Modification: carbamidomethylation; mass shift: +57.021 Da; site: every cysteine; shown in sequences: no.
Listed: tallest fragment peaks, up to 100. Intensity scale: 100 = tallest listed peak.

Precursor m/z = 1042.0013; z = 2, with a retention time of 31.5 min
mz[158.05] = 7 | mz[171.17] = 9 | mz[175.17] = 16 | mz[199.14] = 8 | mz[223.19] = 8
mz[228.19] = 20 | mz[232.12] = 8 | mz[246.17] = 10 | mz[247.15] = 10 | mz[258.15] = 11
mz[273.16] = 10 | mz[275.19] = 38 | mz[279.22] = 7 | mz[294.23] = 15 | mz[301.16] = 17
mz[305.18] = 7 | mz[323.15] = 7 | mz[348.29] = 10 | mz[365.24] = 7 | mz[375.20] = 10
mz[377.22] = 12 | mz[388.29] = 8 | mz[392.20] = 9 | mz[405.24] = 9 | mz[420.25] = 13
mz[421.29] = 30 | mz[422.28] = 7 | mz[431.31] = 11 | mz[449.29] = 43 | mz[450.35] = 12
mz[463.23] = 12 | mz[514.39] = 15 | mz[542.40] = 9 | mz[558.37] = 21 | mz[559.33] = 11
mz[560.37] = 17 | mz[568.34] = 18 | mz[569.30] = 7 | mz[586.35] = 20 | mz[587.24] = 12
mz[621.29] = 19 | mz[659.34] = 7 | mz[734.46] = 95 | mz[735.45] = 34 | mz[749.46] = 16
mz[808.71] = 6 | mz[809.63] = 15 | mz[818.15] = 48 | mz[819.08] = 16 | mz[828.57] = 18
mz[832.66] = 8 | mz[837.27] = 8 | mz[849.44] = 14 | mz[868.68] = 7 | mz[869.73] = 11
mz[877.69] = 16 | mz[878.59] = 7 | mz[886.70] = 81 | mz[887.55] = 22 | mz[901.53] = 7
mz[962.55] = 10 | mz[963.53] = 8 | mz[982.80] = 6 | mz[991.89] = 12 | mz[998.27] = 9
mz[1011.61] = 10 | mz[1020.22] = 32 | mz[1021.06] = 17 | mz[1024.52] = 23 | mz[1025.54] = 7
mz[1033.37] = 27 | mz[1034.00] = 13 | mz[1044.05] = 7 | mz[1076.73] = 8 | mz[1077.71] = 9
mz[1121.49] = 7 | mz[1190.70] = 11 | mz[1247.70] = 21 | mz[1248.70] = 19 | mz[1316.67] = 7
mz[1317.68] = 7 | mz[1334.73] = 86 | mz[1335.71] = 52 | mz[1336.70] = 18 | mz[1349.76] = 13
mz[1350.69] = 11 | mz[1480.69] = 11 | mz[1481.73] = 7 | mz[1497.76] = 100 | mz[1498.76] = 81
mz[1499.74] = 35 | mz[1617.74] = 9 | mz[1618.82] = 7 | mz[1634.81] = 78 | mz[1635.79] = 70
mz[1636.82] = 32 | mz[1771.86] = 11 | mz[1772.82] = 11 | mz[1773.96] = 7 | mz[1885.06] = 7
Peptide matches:
- TPIHHYSGNNLDLGTACGR (99%)
Elemental formula: C87H135N29O29S
Bonds covered: 16 of 18
Protein: Large ribosomal subunit protein eL30 (RPL30, P49153)
Residues: 67-85
Taxon: Trypanosoma brucei
Peak identities: 175.17: y1 +R, 232.12: y2 +G, 392.20: y3 +C, 463.23: y4 +A, 621.29: y6 +GT, 734.46: y7 +L, 849.44: y8 +D, 962.55: y9 +L, 1076.73: y10 +N, 1190.70: y11 +N, 1247.70: y12 +G, 1334.73: y13 +S, 1497.76: y14 +Y, 1634.81: y15 +H, 818.15: y15²⁺, 1771.86: y16 +H, 886.70: y16²⁺, 1885.06: y17 +I, 199.14: b2 +TP, 449.29: b4 +IH, 586.35: b5 +H, 749.46: b6 +Y, 1121.49: b10, 1349.76: b12 +LD, 158.05: y1-NH3, 375.20: y3-NH3, 1316.67: y13-H2O, 1317.68: y13-NH3, 1480.69: y14-NH3, 1617.74: y15-NH3, 294.23: b3-H2O, 431.31: b4-H2O, 568.34: b5-H2O, 171.17: a2, 421.29: a4, 558.37: a5, 1033.37: p-H2O²⁺, 450.35: b4 M+1, 569.30: b5-H2O M+1, 735.45: y7 M+1, 1248.70: y12 M+1, 1335.71: y13 M+1, 1350.69: b12 M+1, 1481.73: y14-NH3 M+1, 1498.76: y14 M+1, 1618.82: y15-NH3 M+1, 1635.79: y15 M+1, 1772.82: y16 M+1

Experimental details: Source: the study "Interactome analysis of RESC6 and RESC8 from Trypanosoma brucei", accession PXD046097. Species: Trypanosoma brucei. Biotin labelling (100 µM, 20 min), mitochondrial isolation, streptavidin bead pulldown, SDS-aided on-bead precipitation and trypsin digestion; nano-LC on a 65 cm CSH C18 column, Orbitrap Fusion Lumos, DDA with HCD and ion trap MS2. Enzyme: trypsin. Spectra were acquired by HCD fragmentation; the instrument was Orbitrap Fusion Lumos. The fragment scans are low resolution (about ±0.5 m/z).